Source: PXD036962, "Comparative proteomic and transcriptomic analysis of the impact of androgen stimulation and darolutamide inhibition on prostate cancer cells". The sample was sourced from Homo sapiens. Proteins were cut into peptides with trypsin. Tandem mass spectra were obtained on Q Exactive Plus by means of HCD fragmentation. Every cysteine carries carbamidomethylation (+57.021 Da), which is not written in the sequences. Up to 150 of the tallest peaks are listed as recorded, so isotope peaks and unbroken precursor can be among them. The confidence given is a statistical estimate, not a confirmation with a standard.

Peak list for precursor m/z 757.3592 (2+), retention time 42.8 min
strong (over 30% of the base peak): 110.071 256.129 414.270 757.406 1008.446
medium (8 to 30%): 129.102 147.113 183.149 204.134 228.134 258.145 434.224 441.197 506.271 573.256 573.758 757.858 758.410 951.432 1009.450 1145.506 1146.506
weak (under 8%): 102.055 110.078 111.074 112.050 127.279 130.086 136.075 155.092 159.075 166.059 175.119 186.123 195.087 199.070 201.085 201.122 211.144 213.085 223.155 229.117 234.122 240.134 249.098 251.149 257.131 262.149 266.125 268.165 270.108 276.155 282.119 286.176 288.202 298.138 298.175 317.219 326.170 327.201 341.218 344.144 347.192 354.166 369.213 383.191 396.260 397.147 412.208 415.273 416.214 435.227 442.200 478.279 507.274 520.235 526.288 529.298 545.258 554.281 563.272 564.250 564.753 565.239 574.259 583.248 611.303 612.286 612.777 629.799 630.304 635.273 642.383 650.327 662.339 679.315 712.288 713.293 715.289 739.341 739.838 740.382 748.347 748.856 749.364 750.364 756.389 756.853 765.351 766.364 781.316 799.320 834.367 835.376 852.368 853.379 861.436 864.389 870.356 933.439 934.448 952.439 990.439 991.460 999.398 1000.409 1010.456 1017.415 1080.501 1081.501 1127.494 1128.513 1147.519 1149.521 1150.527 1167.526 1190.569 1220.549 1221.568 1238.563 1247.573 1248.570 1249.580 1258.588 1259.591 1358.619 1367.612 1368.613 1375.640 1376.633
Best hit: (+27.99)-NIIHGSDSVESAEK (confidence 85%)
Monoisotopic mass: 1512.7056 Da
Precursor mass error: -1.2 ppm
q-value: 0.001
Precursor neutral mass: 1512.704 Da
Ion assignments: 102.055: Imm-E; 110.071: Imm-H; 111.074: Imm-H isotope; 129.102: y1-H2O; 130.086: y1-NH3; 147.113: y1; 159.075: SA internal; 195.087: HG internal; 201.085: AE internal; 201.122: VE-CO internal; 223.155: IH-CO internal; 228.134: a2; 229.117: VE internal; 251.149: IH internal; 256.129: b2; 257.131: b2 isotope; 258.145: y2-H2O; 276.155: y2; 282.119: HGS internal; 341.218: a3; 347.192: y3; 369.213: b3; 397.147: HGSD internal; 416.214: y4-H2O; 434.224: y4; 435.227: y4 isotope; 478.279: a4; 506.271: b4; 507.274: b4 isotope; 545.258: y5-H2O; 563.272: y5; 564.250: y11-H2O 2+; 564.753: y11-H2O 2+ isotope; 573.256: y11 2+; 573.758: y11 2+ isotope; 574.259: y11 2+ 2nd isotope; 629.799: y12 2+; 630.304: y12 2+ isotope; 650.327: b6; 662.339: y6; 748.347: p-H2O 2+; 749.364: y7; 750.364: y7 isotope; 765.351: b7; 834.367: b8-H2O; 835.376: b8-H2O isotope; 864.389: y8; 933.439: b9-H2O; 934.448: b9-H2O isotope; 951.432: y9; 952.439: y9 isotope; 990.439: y10-H2O; 1008.446: y10; 1009.450: y10 isotope; 1010.456: y10 2nd isotope; 1080.501: b10; 1081.501: b10 isotope; 1127.494: y11-H2O; 1145.506: y11; 1146.506: y11 isotope; 1147.519: y11 2nd isotope; 1149.521: b11-H2O; 1150.527: b11-H2O isotope; 1167.526: b11; 1220.549: b12-H2O; 1238.563: b12; 1258.588: y12; 1259.591: y12 isotope; 1367.612: b13; 1368.613: b13 isotope